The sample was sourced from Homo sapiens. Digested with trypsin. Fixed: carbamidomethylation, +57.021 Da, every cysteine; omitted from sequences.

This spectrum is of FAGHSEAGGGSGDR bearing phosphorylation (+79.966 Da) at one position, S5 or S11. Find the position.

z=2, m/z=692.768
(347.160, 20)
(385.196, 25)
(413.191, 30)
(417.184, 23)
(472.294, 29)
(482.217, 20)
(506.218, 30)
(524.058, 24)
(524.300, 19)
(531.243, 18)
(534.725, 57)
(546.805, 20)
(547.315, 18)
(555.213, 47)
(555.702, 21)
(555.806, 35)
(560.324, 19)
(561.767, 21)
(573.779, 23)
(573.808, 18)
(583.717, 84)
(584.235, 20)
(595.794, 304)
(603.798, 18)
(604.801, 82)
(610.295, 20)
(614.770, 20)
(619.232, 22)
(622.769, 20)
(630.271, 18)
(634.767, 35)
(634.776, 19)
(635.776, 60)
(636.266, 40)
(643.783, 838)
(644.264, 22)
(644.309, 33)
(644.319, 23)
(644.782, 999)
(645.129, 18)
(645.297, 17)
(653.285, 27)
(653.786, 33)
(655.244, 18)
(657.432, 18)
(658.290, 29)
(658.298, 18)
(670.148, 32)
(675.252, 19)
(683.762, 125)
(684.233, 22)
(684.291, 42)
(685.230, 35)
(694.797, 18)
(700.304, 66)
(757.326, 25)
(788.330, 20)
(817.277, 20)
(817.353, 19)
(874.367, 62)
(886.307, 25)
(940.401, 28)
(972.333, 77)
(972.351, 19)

The fragment evidence, y7 at 685.230, b7 at 700.304 and b8 at 757.326, agrees with S11 but not with S5. The answer is S11, corresponding to FAGHSEAGGGS(ph)GDR.

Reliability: 99%
Annotation:
- y7, 685.230
- y10, 972.333
- y11 2+, 555.213
- y12 2+, 583.717
- y13 2+, 619.232
- b4, 413.191
- b7, 700.304
- b8, 757.326
- y8-H3PO4, 658.290
- y10-H3PO4, 874.367
- y11-H3PO4 2+, 506.218
- y12-H3PO4 2+, 534.725
- b5-H2O, 482.217
- b11-H3PO4, 940.401
- a4, 385.196
- precursor-H3PO4 2+, 643.783
- precursor-H2O 2+, 683.762